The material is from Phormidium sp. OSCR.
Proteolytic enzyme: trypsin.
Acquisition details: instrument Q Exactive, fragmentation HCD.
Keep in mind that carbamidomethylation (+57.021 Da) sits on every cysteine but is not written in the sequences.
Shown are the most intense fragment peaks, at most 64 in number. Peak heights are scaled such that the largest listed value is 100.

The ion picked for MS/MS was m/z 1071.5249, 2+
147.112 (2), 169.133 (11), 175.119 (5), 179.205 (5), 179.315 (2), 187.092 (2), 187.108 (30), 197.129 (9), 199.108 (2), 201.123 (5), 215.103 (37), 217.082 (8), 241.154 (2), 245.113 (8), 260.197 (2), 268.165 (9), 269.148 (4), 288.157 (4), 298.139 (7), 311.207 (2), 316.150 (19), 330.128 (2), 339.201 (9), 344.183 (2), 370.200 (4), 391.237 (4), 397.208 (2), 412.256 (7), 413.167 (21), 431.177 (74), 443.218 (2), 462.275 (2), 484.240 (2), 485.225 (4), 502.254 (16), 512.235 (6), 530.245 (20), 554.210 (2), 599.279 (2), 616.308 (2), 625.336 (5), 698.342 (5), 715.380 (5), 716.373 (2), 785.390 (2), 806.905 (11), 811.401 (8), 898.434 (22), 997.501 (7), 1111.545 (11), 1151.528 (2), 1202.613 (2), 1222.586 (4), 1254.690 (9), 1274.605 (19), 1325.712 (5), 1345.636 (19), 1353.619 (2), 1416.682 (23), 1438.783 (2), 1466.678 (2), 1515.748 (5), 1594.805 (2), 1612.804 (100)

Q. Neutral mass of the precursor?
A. 2141.035 Da, calculated as (m/z − 1.00728) × 2.

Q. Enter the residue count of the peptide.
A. The peptide is 20 residues long.

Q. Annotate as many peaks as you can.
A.
147.112 y1+ +K
260.197 y2+ +I
391.237 y3+ +M
462.275 y4+ +A
625.336 y5+ +Y
811.401 y7+ +GE
898.434 y8+ +S
997.501 y9+ +V
1111.545 y10+ +N
1274.605 y11+ +Y
1345.636 y12+ +A
1416.682 y13+ +A
1515.748 y14+ +V
1612.804 y15+ +P
806.905 y15++
215.103 b2+ +DV
316.150 b3+ +T
431.177 b4+ +D
530.245 b5+ +V
1594.805 y15-H2O+
298.139 b3-H2O+
413.167 b4-H2O+
512.235 b5-H2O+
187.108 a2+
288.157 a3+
502.254 a5+
169.133 int VP-CO
197.129 int VP
201.123 int VT
217.082 int TD
268.165 int PVA
339.201 int PVAA
616.308 int PVAAYN

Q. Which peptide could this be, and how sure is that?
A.
  DVTDVPVAAYNVSGEYAMIK 0.99

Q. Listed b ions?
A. b2, b3, b4 and b5.